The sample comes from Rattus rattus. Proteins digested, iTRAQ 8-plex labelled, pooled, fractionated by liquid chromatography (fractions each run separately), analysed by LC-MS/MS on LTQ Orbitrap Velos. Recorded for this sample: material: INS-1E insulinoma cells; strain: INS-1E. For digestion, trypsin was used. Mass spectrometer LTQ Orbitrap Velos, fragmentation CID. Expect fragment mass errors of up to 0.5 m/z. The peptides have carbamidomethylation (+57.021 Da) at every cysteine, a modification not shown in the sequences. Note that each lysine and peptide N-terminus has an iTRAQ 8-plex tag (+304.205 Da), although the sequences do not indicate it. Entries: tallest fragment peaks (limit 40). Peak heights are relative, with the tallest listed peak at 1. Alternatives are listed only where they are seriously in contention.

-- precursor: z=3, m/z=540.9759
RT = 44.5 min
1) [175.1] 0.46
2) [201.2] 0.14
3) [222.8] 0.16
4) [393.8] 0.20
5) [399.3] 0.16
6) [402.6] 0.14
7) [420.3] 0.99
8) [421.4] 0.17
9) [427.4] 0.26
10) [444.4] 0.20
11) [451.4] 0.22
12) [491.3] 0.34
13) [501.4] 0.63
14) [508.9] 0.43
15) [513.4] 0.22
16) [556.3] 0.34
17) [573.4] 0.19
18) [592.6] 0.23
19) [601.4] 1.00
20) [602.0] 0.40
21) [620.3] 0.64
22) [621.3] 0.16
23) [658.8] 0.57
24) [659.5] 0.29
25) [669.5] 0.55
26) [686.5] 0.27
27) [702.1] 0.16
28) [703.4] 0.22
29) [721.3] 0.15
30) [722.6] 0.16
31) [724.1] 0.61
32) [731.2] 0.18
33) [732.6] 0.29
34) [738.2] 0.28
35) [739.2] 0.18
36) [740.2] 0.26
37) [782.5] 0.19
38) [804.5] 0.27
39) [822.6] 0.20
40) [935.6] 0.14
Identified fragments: y1 +R = 175.1 | y3 +LR = 444.4 | y3(2+) = 222.8 | y4 +E = 573.4 | y5 +L = 686.5 | y8(2+) +TTL = 501.4 | y10(2+) +AE = 601.4 | b1 +D = 420.3 | b2 +A = 491.3 | b3 +E = 620.3 | b4 +T = 721.3 | b6 +TL = 935.6 | b10(2+) = 724.1 | y3-NH3 = 427.4 | y4-NH3 = 556.3 | y6-NH3 = 782.5 | b4-H2O = 703.4 | b1 isotope = 421.4 | b3 isotope = 621.3
Call: DAETTLLELRR (firm)
Theoretical neutral mass: 1619.9149 Da
Backbone bonds with an ion: 8 of 10
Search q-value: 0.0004
Protein: Keratin, type I cytoskeletal 18 (Krt18, Q5BJY9)
Protein positions: 284-294
Order not fixed by the main ion series: T5-L6, L9-R10